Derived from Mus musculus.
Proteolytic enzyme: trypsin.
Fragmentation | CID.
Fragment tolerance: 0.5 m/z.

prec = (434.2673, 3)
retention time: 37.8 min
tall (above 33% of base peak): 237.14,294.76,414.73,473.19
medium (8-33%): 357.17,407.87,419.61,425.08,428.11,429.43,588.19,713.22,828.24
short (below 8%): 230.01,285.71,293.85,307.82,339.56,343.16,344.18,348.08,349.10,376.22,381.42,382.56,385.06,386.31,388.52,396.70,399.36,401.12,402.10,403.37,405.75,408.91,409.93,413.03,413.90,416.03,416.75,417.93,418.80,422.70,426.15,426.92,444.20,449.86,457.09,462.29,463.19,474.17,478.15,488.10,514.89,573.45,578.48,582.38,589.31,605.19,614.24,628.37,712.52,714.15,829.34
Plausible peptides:
#1 [TMT6plex]-EDLAGIPK[TMT6plex] (strong)
Matched intensity: 47%; Bonds covered: 2 of 7; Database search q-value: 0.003; Measured neutral mass: 1299.780 Da
Matched peaks:
m/z 376.22: y(1)
m/z 473.19: y(2)
m/z 237.14: y(2) 2+
m/z 828.24: b(6)
m/z 414.73: b(6) 2+ or y(6) 2+
m/z 428.11: precursor-H2O 3+
m/z 829.34: b(6) 13C